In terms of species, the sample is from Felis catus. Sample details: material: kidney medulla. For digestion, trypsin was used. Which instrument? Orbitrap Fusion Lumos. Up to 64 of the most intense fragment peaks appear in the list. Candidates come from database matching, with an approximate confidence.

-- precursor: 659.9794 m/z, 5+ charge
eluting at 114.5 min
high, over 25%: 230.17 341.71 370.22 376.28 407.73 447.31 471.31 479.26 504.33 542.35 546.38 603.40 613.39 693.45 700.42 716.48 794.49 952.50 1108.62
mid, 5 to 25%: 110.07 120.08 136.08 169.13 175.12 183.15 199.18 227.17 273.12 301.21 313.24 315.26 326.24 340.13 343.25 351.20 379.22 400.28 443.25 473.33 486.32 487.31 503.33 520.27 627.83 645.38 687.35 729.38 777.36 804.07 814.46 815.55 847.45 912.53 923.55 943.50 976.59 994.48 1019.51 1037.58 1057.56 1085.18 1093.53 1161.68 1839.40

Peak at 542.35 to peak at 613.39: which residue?
Between the peaks lies a gap of 71.04, matching alanine (A), for which the residue mass is 71.04.

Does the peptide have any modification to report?
Reportable modification: yes; a TMT 6/10/11-plex tag on the N-terminus, a TMT 6/10/11-plex tag on K17 and a TMT 6/10/11-plex tag on K28.

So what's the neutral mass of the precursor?
3294.861 Da. Working: subtract the proton mass 1.00728 from the m/z, then multiply by 5.

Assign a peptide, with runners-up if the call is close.
[+229.1629]-AVAAASGGAGDAMETGK[+229.1629]PGPVQVVLVQK[+229.1629] [0.99]

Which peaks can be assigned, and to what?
{"230.17": "cleaved tag", "273.12": "internal ASGG", "301.21": "b1", "351.20": "internal PGPV", "376.28": "y1", "400.28": "b2", "471.31": "b3", "479.26": "internal PGPVQ", "486.32": "y2-H2O", "487.31": "y2-NH3", "504.33": "y2", "542.35": "b4", "603.40": "y3", "613.39": "b5", "645.38": "internal ETGK[+229.1629]", "700.42": "b6", "716.48": "y4", "814.46": "b8", "815.55": "y5", "943.50": "b17-H2O²⁺", "952.50": "b17²⁺"}

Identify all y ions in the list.
y1, y2, y3, y4 and y5.

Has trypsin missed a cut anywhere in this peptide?
Missed cleavages: none.

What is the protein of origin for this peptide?
GB1/RHD3-type G domain-containing protein (ATL3, A0ABI8AGG4), residues 7 to 34.

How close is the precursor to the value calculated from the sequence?
Calc. m/z 659.9788, error +0.8 ppm.